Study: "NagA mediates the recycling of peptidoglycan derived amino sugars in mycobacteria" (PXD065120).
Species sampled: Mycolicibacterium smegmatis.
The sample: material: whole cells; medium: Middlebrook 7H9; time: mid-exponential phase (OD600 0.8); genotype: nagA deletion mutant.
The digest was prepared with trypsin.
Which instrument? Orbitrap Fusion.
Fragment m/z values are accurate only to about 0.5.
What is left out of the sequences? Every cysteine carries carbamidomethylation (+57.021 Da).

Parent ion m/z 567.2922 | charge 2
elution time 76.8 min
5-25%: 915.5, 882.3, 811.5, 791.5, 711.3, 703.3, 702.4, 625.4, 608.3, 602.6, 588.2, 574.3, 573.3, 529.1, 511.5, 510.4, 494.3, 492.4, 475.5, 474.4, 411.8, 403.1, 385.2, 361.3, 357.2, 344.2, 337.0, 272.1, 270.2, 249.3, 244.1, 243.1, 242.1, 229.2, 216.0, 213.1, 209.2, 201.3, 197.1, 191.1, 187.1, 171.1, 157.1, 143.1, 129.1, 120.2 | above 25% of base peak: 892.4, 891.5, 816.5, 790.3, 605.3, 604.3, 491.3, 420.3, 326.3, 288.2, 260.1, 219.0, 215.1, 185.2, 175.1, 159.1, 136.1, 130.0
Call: ELTWLANMR
Reliability: confident
Other possibilities: nothing close
Modifications: none; Theoretical neutral mass: 1132.5699 Da; Error: -0.1 ppm; Intensity explained: 47%; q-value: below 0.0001; Precursor neutral mass: 1132.570 Da; Order not fixed by the main ion series: E1-L2, N7-M8
Ions assigned: 157.1 -> y1-H2O; 159.1 -> Imm-W; 175.1 -> y1; 215.1 -> a2; 243.1 -> b2; 288.2 -> y2-H2O; 344.2 -> b3; 403.1 -> y3-NH3; 420.3 -> y3; 491.3 -> y4; 492.4 -> y4 M+1; 604.3 -> y5; 605.3 -> y5 M+1; 625.4 -> b5-H2O; 790.3 -> y6; 791.5 -> y6 M+1; 891.5 -> y7; 892.4 -> y7 M+1